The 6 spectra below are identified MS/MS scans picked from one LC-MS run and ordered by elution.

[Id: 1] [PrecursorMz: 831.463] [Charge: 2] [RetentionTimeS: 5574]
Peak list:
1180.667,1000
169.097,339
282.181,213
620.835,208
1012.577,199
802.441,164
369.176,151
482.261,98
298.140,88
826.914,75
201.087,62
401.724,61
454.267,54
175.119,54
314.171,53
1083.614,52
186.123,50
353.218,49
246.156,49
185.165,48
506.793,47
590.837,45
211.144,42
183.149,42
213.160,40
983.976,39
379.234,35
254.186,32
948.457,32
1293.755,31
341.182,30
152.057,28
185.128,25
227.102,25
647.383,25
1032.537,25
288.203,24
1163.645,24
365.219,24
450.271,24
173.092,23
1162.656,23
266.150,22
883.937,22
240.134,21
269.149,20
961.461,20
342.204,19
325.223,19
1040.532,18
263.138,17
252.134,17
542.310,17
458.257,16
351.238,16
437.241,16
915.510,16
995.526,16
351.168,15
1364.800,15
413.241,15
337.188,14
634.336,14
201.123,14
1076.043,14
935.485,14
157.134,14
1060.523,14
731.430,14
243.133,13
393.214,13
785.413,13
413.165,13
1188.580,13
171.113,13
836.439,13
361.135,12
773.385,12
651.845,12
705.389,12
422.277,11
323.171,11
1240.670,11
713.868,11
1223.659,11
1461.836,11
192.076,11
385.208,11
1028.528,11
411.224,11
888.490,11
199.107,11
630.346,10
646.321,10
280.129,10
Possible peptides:
1) AEPALPAPLPSAATLSR (confidence 0.99)
Modified residues: none
Protein: Glycosyl transferase, group 2 family protein (SPO2649, Q5LQ47)
Protein's organism: Ruegeria pomeroyi
Measured neutral mass: 1660.911 Da
Order not fixed by the main ion series: A1-E2, P8-L9, S11-S16
Fragment assignments:
| m/z | ion |
|---|---|
| 157.134 | internal-AL-CO |
| 169.097 | internal-PA |
| 173.092 | a2 |
| 175.119 | y1 |
| 183.149 | internal-LP-CO |
| 185.128 | internal-AL |
| 199.107 | internal-EP-CO |
| 201.087 | b2 |
| 201.123 | internal-LS |
| 211.144 | internal-LP |
| 227.102 | internal-EP |
| 266.150 | internal-PAP |
| 280.129 | b3-H2O |
| 282.181 | internal-PAL |
| 298.140 | b3 |
| 341.182 | a4 |
| 351.168 | b4-H2O |
| 353.218 | internal-ALPA |
| 369.176 | b4 |
| 379.234 | internal-PALP |
| 393.214 | y8-NH3++ |
| 401.724 | y8++ |
| 411.224 | internal-EPAL |
| 450.271 | internal-PALPA |
| 454.267 | a5 |
| 482.261 | b5 |
| 506.793 | y10++ |
| 542.310 | y11++ |
| 590.837 | y12++ |
| 647.383 | y13++ |
| 705.389 | y7 |
| 731.430 | y15++ |
| 785.413 | y8-NH3 |
| 802.441 | y8 |
| 1012.577 | y10 |
| 1083.614 | y11 |
| 1162.656 | y12-H2O |
| 1163.645 | y12-NH3 |
| 1180.667 | y12 |
| 1293.755 | y13 |
| 1364.800 | y14 |
| 1461.836 | y15 |

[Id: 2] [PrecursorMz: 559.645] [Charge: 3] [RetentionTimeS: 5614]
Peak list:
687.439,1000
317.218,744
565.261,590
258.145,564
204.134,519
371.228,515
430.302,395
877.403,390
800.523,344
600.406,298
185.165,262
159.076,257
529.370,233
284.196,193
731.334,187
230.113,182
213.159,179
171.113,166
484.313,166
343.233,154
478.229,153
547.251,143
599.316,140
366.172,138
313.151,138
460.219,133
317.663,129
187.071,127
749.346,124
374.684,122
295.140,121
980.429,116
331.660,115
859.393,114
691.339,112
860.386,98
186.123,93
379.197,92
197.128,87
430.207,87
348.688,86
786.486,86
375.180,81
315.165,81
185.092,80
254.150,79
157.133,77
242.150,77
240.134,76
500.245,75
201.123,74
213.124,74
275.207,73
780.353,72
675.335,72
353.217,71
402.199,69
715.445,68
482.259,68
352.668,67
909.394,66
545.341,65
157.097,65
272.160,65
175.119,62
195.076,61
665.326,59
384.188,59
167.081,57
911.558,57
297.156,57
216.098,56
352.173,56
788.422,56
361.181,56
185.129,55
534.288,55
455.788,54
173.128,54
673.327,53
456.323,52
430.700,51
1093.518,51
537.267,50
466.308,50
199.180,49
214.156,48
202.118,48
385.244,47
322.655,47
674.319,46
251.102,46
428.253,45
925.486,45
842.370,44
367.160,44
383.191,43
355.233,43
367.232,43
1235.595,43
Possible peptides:
1) GEKYSPSQISAVILGK (confidence 0.99)
Modified residues: none
Protein: Chaperone protein DnaK (dnaK, Q5LWJ6)
Protein's organism: Ruegeria pomeroyi
Measured neutral mass: 1675.913 Da
Order not fixed by the main ion series: G1-E2, G15-K16
Fragment assignments:
| m/z | ion |
|---|---|
| 157.097 | internal-SP-CO |
| 159.076 | a2 |
| 167.081 | internal-SP-H2O |
| 171.113 | internal-AV |
| 173.128 | internal-IS-CO |
| 185.092 | internal-SP |
| 185.165 | internal-VI-CO |
| 186.123 | y2-H2O |
| 187.071 | b2 |
| 201.123 | internal-IS |
| 204.134 | y2 |
| 213.159 | internal-VI |
| 214.156 | internal-QI-CO |
| 216.098 | internal-SQ |
| 240.134 | internal-EK-H2O |
| 242.150 | internal-QI |
| 251.102 | internal-YS |
| 254.150 | internal-ISA-H2O |
| 258.145 | internal-EK |
| 272.160 | internal-ISA |
| 284.196 | internal-AVI |
| 295.140 | internal-PSQ-H2O |
| 297.156 | b3-H2O |
| 313.151 | internal-PSQ |
| 315.165 | b3 |
| 317.218 | y3 |
| 322.655 | b6-H2O++ |
| 331.660 | b6++ |
| 366.172 | b7-H2O++ |
| 371.228 | internal-ISAV |
| 375.180 | b7++ |
| 379.197 | internal-KYS |
| 430.302 | y4 |
| 455.788 | y9-H2O++ |
| 460.219 | b4-H2O |
| 478.229 | b4 |
| 529.370 | y5 |
| 537.267 | a5 |
| 547.251 | b5-H2O |
| 565.261 | b5 |
| 600.406 | y6 |
| 687.439 | y7 |
| 731.334 | b7-H2O |
| 749.346 | b7 |
| 800.523 | y8 |
| 859.393 | b8-H2O |
| 860.386 | b8-NH3 |
| 877.403 | b8 |
| 911.558 | y9-NH3 |

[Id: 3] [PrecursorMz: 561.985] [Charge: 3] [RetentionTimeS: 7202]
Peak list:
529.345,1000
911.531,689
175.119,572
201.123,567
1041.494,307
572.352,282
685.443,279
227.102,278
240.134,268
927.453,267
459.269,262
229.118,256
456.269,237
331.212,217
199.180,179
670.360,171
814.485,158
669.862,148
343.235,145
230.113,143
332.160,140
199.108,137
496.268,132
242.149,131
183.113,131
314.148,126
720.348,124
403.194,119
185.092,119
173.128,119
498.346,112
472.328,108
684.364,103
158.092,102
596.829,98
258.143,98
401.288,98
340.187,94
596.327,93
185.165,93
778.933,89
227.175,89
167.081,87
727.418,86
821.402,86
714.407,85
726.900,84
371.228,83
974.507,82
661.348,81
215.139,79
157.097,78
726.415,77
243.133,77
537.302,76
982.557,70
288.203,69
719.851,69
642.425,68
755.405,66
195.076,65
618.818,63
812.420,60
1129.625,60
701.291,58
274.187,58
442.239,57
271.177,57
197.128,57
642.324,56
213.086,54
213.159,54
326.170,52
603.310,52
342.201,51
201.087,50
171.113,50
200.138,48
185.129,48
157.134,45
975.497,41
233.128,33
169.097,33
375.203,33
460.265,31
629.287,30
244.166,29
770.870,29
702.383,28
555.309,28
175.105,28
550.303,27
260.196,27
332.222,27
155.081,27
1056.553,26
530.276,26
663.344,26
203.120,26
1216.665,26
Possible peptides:
1) VTGIPSFAPELLQGVR (confidence 0.99)
Modified residues: none
Protein: Peptide chain release factor 3 (prfC, Q5LQ01)
Protein's organism: Ruegeria pomeroyi
Measured neutral mass: 1682.933 Da
Order not fixed by the main ion series: V1-T2
Fragment assignments:
| m/z | ion |
|---|---|
| 158.092 | y1-NH3 |
| 173.128 | a2 |
| 175.119 | y1 |
| 183.113 | b2-H2O |
| 201.123 | b2 |
| 240.134 | b3-H2O |
| 258.143 | b3 |
| 274.187 | y2 |
| 314.148 | internal-PSF-H2O |
| 331.212 | y3 |
| 332.160 | internal-PSF |
| 340.187 | internal-PEL |
| 343.235 | a4 |
| 371.228 | b4 |
| 403.194 | internal-PSFA |
| 442.239 | y4-NH3 |
| 456.269 | y8++ |
| 459.269 | y4 |
| 537.302 | b6-H2O |
| 555.309 | b6 |
| 572.352 | y5 |
| 684.364 | b7-H2O |
| 685.443 | y6 |
| 702.383 | b7 |
| 755.405 | b8-H2O |
| 814.485 | y7 |
| 911.531 | y8 |
| 982.557 | y9 |
| 1129.625 | y10 |
| 1216.665 | y11 |

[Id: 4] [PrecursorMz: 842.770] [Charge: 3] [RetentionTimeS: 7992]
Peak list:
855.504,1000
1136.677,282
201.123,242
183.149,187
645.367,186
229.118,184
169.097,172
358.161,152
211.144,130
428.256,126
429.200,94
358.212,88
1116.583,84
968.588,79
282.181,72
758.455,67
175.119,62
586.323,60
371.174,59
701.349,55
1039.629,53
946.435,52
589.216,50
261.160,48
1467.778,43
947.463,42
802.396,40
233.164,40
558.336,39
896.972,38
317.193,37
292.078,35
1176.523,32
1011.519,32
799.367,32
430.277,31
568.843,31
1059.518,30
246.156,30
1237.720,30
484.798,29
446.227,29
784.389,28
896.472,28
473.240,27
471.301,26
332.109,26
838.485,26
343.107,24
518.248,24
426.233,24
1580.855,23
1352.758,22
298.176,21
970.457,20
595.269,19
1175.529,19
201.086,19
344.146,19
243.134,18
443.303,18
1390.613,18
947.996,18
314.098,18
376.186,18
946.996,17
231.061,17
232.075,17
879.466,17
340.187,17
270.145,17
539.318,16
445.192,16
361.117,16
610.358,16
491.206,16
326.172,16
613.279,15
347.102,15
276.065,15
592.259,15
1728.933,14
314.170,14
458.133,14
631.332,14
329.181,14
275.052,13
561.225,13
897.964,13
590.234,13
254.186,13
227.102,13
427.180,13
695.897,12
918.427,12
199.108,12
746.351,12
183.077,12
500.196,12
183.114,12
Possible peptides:
1) DLEAC(+57.02)PLFIDDTPALPISQLAAR (confidence 0.99)
Modified residues: carbamidomethylation on C5
Protein: Replicative DNA helicase (dnaB, Q5LQ41)
Protein's organism: Ruegeria pomeroyi
Measured neutral mass: 2525.288 Da
Order not fixed by the main ion series: D1-L2, C5-L7
Fragment assignments:
| m/z | ion |
|---|---|
| 169.097 | internal-PA |
| 175.119 | y1 |
| 183.077 | internal-EA-H2O |
| 183.149 | internal-PL-CO |
| 199.108 | internal-TP |
| 201.086 | internal-EA |
| 201.123 | a2 |
| 211.144 | internal-PL |
| 229.118 | b2 |
| 231.061 | internal-DD |
| 232.075 | internal-AC(+57.02) |
| 233.164 | internal-LF-CO |
| 243.134 | internal-LE |
| 246.156 | y2 |
| 261.160 | internal-LF |
| 270.145 | internal-TPA |
| 282.181 | internal-PAL |
| 298.176 | internal-PIS |
| 314.098 | internal-DDT-H2O |
| 314.170 | internal-LEA |
| 317.193 | y3 |
| 329.181 | internal-ISQ |
| 332.109 | internal-DDT |
| 343.107 | internal-EAC(+57.02)-H2O |
| 344.146 | internal-IDD |
| 358.161 | b3 |
| 358.212 | internal-PLF |
| 361.117 | internal-EAC(+57.02) |
| 371.174 | internal-C(+57.02)PL |
| 376.186 | internal-FID |
| 426.233 | internal-PISQ |
| 428.256 | y8++ |
| 429.200 | b4 |
| 430.277 | y4 |
| 445.192 | internal-IDDT |
| 484.798 | y9++ |
| 539.318 | internal-PISQL |
| 558.336 | y5 |
| 568.843 | y11++ |
| 586.323 | internal-PLFID |
| 610.358 | y12-H2O++ |
| 645.367 | y6 |
| 701.349 | internal-PLFIDD |
| 758.455 | y7 |
| 799.367 | b7 |
| 838.485 | y8-NH3 |
| 855.504 | y8 |
| 946.435 | b8 |
| 968.588 | y9 |
| 1039.629 | y10 |
| 1059.518 | b9 |
| 1136.677 | y11 |
| 1237.720 | y12 |
| 1352.758 | y13 |
| 1390.613 | b12 |
| 1467.778 | y14 |
| 1580.855 | y15 |

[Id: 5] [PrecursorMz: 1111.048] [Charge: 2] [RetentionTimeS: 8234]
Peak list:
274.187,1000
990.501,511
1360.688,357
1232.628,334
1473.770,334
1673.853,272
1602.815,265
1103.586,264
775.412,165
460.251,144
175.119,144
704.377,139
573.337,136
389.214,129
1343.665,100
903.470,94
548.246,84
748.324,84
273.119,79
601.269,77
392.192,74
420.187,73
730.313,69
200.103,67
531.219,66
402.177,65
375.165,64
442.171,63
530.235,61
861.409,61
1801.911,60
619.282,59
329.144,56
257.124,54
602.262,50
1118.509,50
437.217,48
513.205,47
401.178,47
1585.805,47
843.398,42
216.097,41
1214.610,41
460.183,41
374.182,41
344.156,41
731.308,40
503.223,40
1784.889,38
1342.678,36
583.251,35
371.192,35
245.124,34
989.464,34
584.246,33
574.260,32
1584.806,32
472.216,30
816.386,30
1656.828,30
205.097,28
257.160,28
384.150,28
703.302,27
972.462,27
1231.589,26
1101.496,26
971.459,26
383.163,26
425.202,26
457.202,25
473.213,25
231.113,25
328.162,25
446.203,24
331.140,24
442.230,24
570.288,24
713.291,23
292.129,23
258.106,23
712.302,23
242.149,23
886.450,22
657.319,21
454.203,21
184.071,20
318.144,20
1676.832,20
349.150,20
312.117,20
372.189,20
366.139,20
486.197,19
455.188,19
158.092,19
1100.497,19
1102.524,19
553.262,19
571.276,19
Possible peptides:
1) FGSGAQAELQEISQAMLADVR (confidence 0.99)
Modified residues: none
Protein: Tellurite resistance protein (SPO2986, Q5LP64)
Protein's organism: Ruegeria pomeroyi
Measured neutral mass: 2220.081 Da
Order not fixed by the main ion series: F1-G2
Fragment assignments:
| m/z | ion |
|---|---|
| 158.092 | y1-NH3 |
| 175.119 | y1 |
| 200.103 | internal-AQ |
| 205.097 | b2 |
| 216.097 | internal-SQ |
| 242.149 | internal-LQ |
| 257.124 | internal-GAQ |
| 257.160 | y2-NH3 |
| 258.106 | internal-QE |
| 273.119 | internal-GSGA |
| 274.187 | y2 |
| 292.129 | b3 |
| 328.162 | internal-GAQA |
| 329.144 | internal-QAE |
| 331.140 | b4-H2O |
| 344.156 | internal-SGAQ |
| 349.150 | b4 |
| 371.192 | internal-ELQ |
| 372.189 | y3-NH3 |
| 389.214 | y3 |
| 392.192 | a5 |
| 402.177 | b5-H2O |
| 420.187 | b5 |
| 442.230 | internal-QAEL |
| 460.251 | y4 |
| 530.235 | b6-H2O |
| 531.219 | b6-NH3 |
| 548.246 | b6 |
| 573.337 | y5 |
| 601.269 | b7-H2O |
| 602.262 | b7-NH3 |
| 619.282 | b7 |
| 704.377 | y6 |
| 730.313 | b8-H2O |
| 748.324 | b8 |
| 775.412 | y7 |
| 843.398 | b9-H2O |
| 861.409 | b9 |
| 886.450 | y8-NH3 |
| 903.470 | y8 |
| 971.459 | b10-H2O |
| 972.462 | b10-H2O iso1 |
| 989.464 | b10 |
| 990.501 | y9 |
| 1100.497 | b11-H2O |
| 1101.496 | b11-H2O iso1 |
| 1103.586 | y10 |
| 1118.509 | b11 |
| 1214.610 | y11-H2O |
| 1231.589 | b12 |
| 1232.628 | y11 |
| 1342.678 | y12-H2O |
| 1343.665 | y12-NH3 |
| 1360.688 | y12 |
| 1473.770 | y13 |
| 1584.806 | y14-H2O |
| 1585.805 | y14-H2O iso1 |
| 1602.815 | y14 |
| 1656.828 | y15-NH3 |
| 1673.853 | y15 |
| 1784.889 | y16-NH3 |
| 1801.911 | y16 |

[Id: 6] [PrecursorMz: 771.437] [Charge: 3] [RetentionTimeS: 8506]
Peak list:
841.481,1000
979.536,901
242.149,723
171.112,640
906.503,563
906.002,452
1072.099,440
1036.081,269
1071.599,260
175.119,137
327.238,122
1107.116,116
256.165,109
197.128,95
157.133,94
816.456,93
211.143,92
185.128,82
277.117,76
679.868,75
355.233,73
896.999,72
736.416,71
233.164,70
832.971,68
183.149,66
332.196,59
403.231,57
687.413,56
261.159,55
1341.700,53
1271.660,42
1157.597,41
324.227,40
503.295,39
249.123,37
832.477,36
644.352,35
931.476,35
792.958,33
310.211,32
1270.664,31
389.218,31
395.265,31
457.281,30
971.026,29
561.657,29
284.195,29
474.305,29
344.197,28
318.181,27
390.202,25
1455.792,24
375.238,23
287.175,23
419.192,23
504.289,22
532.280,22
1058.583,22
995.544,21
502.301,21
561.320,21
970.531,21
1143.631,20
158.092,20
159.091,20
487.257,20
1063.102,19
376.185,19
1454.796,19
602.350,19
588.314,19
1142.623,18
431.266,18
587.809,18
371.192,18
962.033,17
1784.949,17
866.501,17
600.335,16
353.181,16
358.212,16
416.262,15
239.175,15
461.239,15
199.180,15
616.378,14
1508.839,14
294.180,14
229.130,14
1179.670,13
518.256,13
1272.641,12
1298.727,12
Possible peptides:
1) VAALFEPLLALSRDEALSGLAR (confidence 0.99)
Modified residues: none
Protein: Helicase, putative (SPO1417, Q5LTJ7)
Protein's organism: Ruegeria pomeroyi
Measured neutral mass: 2311.289 Da
Order not fixed by the main ion series: E6-P7, S12-R13, G19-A21
Fragment assignments:
| m/z | ion |
|---|---|
| 157.133 | internal-AL-CO |
| 158.092 | y1-NH3 |
| 171.112 | b2 |
| 175.119 | y1 |
| 183.149 | internal-PL-CO |
| 185.128 | internal-AL |
| 211.143 | internal-PL |
| 229.130 | y2-NH3 |
| 233.164 | internal-LF-CO |
| 242.149 | b3 |
| 249.123 | internal-FE-CO |
| 256.165 | internal-AAL |
| 261.159 | internal-LF |
| 277.117 | internal-FE |
| 324.227 | internal-PLL |
| 327.238 | a4 |
| 332.196 | internal-ALF |
| 355.233 | b4 |
| 390.202 | internal-LFE |
| 395.265 | internal-PLLA |
| 403.231 | internal-AALF |
| 416.262 | y4 |
| 461.239 | internal-ALFE |
| 474.305 | a5 |
| 487.257 | internal-LFEP |
| 502.301 | b5 |
| 503.295 | y5 |
| 587.809 | y11++ |
| 588.314 | y11++ iso1 |
| 616.378 | y6 |
| 644.352 | y12++ |
| 679.868 | y13++ |
| 687.413 | y7 |
| 736.416 | y14++ |
| 792.958 | y15++ |
| 816.456 | y8 |
| 832.477 | y16-H2O++ |
| 832.971 | y16-NH3++ |
| 841.481 | b8 |
| 896.999 | b17-NH3++ |
| 906.002 | y17++ |
| 906.503 | y17++ iso1 |
| 931.476 | y9 |
| 970.531 | y18-H2O++ |
| 971.026 | y18-NH3++ |
| 979.536 | y18++ |
| 1036.081 | y19++ |
| 1071.599 | y20++ |
| 1072.099 | y20++ iso1 |
| 1107.116 | y21++ |
| 1157.597 | y11-NH3 |
| 1270.664 | y12-NH3 |
| 1271.660 | y12-NH3 iso1 |
| 1341.700 | y13-NH3 |
| 1454.796 | y14-NH3 |
| 1455.792 | y14-NH3 iso1 |

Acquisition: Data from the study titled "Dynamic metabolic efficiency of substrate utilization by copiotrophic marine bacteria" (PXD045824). Species listed for the study: Alteromonas macleodii and Ruegeria pomeroyi DSS-3. The digest was prepared with trypsin. What were the spectra measured on? Orbitrap Fusion.